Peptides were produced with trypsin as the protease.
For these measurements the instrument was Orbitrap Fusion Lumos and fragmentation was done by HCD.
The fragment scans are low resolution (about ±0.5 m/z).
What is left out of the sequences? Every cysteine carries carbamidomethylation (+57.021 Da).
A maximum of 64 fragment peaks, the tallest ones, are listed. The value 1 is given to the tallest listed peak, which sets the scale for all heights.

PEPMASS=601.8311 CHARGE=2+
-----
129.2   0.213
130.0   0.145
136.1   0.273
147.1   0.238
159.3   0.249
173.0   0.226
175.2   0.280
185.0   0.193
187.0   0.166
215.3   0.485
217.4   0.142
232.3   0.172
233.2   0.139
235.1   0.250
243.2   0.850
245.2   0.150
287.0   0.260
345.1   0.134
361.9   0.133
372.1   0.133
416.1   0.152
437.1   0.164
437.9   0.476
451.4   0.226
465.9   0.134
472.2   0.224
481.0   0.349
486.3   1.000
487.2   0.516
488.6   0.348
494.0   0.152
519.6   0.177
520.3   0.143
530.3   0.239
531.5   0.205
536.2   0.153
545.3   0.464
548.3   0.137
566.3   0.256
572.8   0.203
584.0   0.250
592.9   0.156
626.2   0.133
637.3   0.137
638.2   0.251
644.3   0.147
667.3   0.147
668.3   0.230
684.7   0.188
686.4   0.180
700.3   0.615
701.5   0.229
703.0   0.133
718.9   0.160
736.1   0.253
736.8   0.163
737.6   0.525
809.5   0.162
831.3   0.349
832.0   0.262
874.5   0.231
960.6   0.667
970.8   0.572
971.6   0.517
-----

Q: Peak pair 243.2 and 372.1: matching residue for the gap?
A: Peak-to-peak difference 128.9; matches glutamate (E), residue mass 129.0.

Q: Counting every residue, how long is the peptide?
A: The peptide has 10 residues.

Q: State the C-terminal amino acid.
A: K, lysine.

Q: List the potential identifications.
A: LEEMGLNLRK, firm

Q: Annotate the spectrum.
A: 147.1 is y1, 416.1 is y3, 530.3 is y4, 700.3 is y6, 831.3 is y7, 960.6 is y8, 481.0 is y8(2+), 545.3 is y9(2+), 243.2 is b2, 372.1 is b3, 215.3 is a2, 592.9 is p-H2O(2+), 701.5 is y6 13C